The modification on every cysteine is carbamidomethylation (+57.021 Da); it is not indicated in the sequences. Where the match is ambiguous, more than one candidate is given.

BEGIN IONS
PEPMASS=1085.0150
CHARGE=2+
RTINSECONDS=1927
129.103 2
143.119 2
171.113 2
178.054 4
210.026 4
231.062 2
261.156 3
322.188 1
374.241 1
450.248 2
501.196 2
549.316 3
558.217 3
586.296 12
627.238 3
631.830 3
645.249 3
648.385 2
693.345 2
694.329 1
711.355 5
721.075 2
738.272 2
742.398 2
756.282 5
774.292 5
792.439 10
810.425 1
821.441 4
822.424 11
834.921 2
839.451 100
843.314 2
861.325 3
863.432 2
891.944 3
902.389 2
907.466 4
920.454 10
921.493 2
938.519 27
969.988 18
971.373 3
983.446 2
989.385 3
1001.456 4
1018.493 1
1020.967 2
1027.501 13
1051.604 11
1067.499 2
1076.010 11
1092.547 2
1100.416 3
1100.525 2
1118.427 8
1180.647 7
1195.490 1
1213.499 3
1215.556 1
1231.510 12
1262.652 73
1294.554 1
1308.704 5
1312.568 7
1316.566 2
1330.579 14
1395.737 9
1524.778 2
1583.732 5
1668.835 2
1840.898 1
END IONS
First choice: N(deam)DVGGGGSESQELVPRPGGNNK - 0.99
Precursor mass error: +2.8 ppm
Share of listed intensity explained: 69%
Backbone bonds with an ion: 17 of 21
Protein: Smad nuclear-interacting protein 1 (SNIP1, Q8TAD8)
Taxon: Homo sapiens
Neutral mass: 2168.015 Da
Residues the ladder does not order: P17-N20, N21-K22
Peaks accounted for: 129.103 -> y1-H2O, 231.062 -> b2, 261.156 -> y2, 501.196 -> b6, 558.217 -> b7, 586.296 -> y6, 627.238 -> b8-H2O, 645.249 -> b8, 742.398 -> y7, 756.282 -> b9-H2O, 774.292 -> b9, 822.424 -> y8-NH3, 834.921 -> y16²⁺, 839.451 -> y8, 843.314 -> b10-H2O, 861.325 -> b10, 863.432 -> y17²⁺, 891.944 -> y18²⁺, 920.454 -> y19²⁺, 921.493 -> y9-NH3, 938.519 -> y9, 969.988 -> y20²⁺, 971.373 -> b11-H2O, 989.385 -> b11, 1018.493 -> y21-H2O²⁺, 1027.501 -> y21²⁺, 1051.604 -> y10, 1076.010 -> parent-H2O²⁺, 1100.416 -> b12-H2O, 1118.427 -> b12, 1180.647 -> y11, 1213.499 -> b13-H2O, 1231.510 -> b13, 1308.704 -> y12, 1312.568 -> b14-H2O, 1330.579 -> b14, 1395.737 -> y13, 1524.778 -> y14, 1583.732 -> b16, 1668.835 -> y16

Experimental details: Sample origin: Homo sapiens. Recorded for this sample: strain: U2OS; material: cells; method: Q Exactive HF; fraction: F1. Protein digestion was performed with trypsin. Fragmentation mode: HCD.